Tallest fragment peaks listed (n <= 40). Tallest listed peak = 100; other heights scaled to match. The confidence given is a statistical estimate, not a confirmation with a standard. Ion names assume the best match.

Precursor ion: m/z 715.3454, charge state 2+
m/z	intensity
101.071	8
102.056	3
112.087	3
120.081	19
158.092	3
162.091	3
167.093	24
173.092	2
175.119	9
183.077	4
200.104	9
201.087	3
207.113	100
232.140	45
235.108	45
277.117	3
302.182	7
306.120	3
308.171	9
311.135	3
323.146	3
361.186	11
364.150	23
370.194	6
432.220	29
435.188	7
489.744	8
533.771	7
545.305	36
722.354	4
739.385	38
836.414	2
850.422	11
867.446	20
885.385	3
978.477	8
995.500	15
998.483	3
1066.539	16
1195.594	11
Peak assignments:
- y1, 175.119
- y2, 232.140
- y3, 361.186
- y4, 432.220
- y5, 545.305
- y6, 739.385
- y6²⁺, 370.194
- y7, 867.446
- y8, 995.500
- y9, 1066.539
- y9²⁺, 533.771
- y10, 1195.594
- b2, 235.108
- b3, 364.150
- b4, 435.188
- b7, 885.385
- y1-NH3, 158.092
- y6-NH3, 722.354
- y7-NH3, 850.422
- y8-NH3, 978.477
- y8-NH3²⁺, 489.744
- a2, 207.113
- int(EA-CO), 173.092
- int(EA-H2O), 183.077
- int(AQ), 200.104
- int(EA), 201.087
- int(FE), 277.117
- int(H[Carbamidomethyl]L), 308.171
- int(QH[Carbamidomethyl]), 323.146
- Q immonium, 101.071
- E immonium, 102.056
- R-NH3 immonium, 112.087
- F immonium, 120.081
Proposed peptide: SFEAQQH[Carbamidomethyl]LAEGR
Posterior probability: 0.90
Mods: carbamidomethylation on H7
Monoisotopic mass: 1428.6746 Da
Matched intensity: 92%
Observed mass: 1428.676 Da
Order taken from the database: S1-F2

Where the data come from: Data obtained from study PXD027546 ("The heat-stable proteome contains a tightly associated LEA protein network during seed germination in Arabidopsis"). The sample was sourced from Arabidopsis thaliana. Conditions of this sample: strain: Col-0; genotype: wild type; extract: heat-stable protein fraction. The proteins underwent trypsin digestion. Instrument used: Q Exactive HF. Fragmentation used: HCD.